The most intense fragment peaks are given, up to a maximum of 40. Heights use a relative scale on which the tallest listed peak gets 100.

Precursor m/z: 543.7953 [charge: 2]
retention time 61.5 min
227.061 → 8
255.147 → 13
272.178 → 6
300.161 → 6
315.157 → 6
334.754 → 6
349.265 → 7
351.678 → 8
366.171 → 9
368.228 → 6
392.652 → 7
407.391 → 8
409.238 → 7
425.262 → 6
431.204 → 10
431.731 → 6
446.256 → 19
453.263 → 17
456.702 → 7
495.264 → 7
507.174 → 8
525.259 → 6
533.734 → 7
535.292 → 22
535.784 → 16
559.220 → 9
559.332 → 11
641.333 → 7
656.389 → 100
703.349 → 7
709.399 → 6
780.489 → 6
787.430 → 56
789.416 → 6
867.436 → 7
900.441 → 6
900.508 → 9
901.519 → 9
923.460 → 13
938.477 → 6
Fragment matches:
m/z 446.256: y4
m/z 559.332: y5
m/z 656.389: y6
m/z 787.430: y7
m/z 900.508: y8
m/z 431.204: b3
m/z 641.333: b5
m/z 315.157: y3-H2O
m/z 453.263: internal PLLE
m/z 901.519: y8 isotope
Peptide: WLMPLLEGK
Certainty: very high
Mods: none; Theoretical neutral mass: 1085.5943 Da; Bonds covered: 5 of 8; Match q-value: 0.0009; Measured neutral mass: 1085.576 Da

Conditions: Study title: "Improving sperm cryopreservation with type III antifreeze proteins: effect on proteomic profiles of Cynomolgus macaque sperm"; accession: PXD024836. The sample: organism: Macaca fascicularis; material: sperm. The enzyme used for digestion was trypsin. Data acquired on timsTOF Pro.